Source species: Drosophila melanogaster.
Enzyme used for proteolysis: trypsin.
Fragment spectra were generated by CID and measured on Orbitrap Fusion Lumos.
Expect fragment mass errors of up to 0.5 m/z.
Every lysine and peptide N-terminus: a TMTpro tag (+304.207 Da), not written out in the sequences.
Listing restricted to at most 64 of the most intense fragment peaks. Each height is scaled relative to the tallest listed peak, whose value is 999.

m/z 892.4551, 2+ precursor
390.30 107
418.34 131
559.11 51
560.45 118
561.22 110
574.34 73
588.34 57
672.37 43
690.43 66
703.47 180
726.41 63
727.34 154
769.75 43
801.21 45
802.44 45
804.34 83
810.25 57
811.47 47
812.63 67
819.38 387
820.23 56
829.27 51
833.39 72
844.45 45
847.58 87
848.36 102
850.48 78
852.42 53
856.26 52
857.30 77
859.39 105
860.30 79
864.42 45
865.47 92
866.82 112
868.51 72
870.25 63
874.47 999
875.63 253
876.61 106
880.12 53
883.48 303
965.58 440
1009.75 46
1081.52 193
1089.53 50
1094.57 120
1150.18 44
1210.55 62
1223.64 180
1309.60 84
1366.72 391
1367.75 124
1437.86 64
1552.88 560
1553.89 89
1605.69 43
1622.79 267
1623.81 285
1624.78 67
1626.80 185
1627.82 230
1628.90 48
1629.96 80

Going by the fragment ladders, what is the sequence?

The precursor at m/z 892.4551, charge 2+, has a neutral mass of 1782.896 Da.

y series, reading in from the C-terminus, initial value water plus a proton (19.018):
y(n) 690.43: +671.41 = residues left unassigned
y(n) 819.38: +128.95 = E
y(n) 1081.52: +262.14 = a mass that would fit D + F, or D + M(+15.99), or M + M, or V + Y
y(n) 1210.55: +129.03 = E
y(n) 1309.60: +99.05 = V
y(n) 1366.72: +57.12 = G
Subtracting the last y ion from MH+: 417.18 = L/I with the terminal +304.21

In the b series, reading runs from the N-terminus and begins at a proton (1.007):
b1 418.34: +417.33 = L/I with the terminal +304.21
b(n) 574.34: +156.00 = a mass that would fit R, or G + V
b(n) 703.47: +129.13 = E
b(n) 850.48: +147.01 = F
b(n) 965.58: +115.10 = D
b(n) 1094.57: +128.99 = E
b(n) 1223.64: +129.07 = E
b(n) 1437.86: +214.22 = a mass that would fit D + V, or L/I + T
b(n) 1552.88: +115.02 = D
Spacing between the final b ion and MH+ minus water: 213.01 = a mass that would fit G + R, or N + V

Reading, N- to C-terminus: LGVEFDEE[gap 214.22]D[gap 213.01] (unresolved stretches are given as masses). Each L may be isoleucine.

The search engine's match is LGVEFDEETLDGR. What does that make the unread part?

214.22: TL, 214.132 by calculation
213.01: GR, 213.123 by calculation
Total: 1782.896 Da calculated, 1782.896 Da from the precursor.

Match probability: 0.99
Peak assignments: 390.30 -> a1; 418.34 -> b1; 574.34 -> b3; 672.37 -> y6-H2O; 690.43 -> y6; 703.47 -> b4; 819.38 -> y7; 820.23 -> y7+i; 850.48 -> b5; 883.48 -> prec-H2O^2; 965.58 -> b6; 1081.52 -> y9; 1094.57 -> b7; 1210.55 -> y10; 1223.64 -> b8; 1309.60 -> y11; 1366.72 -> y12; 1367.75 -> y12+i; 1437.86 -> b10; 1552.88 -> b11; 1553.89 -> b11+i